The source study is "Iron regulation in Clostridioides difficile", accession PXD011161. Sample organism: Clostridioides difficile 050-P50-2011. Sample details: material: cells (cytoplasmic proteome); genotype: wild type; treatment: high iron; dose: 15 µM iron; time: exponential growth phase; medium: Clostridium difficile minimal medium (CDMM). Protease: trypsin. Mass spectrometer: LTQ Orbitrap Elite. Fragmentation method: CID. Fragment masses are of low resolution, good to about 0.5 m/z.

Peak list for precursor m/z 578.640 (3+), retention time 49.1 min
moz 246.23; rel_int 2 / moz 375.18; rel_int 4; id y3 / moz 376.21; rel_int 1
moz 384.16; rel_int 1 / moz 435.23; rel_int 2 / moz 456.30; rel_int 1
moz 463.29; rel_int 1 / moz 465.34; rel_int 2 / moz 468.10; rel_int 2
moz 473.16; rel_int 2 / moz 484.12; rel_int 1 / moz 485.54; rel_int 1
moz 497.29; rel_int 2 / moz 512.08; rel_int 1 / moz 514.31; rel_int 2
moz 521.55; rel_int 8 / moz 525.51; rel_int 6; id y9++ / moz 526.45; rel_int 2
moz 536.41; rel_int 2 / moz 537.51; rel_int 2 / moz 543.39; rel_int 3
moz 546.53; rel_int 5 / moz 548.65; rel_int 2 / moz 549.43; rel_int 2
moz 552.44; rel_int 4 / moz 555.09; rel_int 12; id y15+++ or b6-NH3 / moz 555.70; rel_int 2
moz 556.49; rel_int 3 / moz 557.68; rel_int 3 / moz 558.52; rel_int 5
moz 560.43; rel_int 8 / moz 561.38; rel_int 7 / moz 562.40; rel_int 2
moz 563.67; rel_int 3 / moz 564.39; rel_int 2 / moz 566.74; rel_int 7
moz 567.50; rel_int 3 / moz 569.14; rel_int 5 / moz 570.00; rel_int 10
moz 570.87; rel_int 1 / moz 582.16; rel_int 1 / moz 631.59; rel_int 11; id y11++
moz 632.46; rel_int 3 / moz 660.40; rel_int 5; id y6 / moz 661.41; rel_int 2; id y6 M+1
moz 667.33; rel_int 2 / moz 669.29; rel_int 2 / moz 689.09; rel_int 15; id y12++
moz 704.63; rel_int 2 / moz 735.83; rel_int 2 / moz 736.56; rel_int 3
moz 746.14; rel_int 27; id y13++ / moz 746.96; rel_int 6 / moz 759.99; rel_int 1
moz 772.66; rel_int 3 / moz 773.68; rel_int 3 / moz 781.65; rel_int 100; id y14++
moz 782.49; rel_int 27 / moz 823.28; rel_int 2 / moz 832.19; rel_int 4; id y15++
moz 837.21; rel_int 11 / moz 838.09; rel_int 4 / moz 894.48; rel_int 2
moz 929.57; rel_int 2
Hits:
1) ATANDVINFKPTSEVK, probability 99%
Mods: none
Monoisotopic mass: 1732.8996 Da
Share of listed intensity explained: 50%
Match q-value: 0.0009
Order taken from the database: V6-I7, N8-K10, P11-S13, E14-K16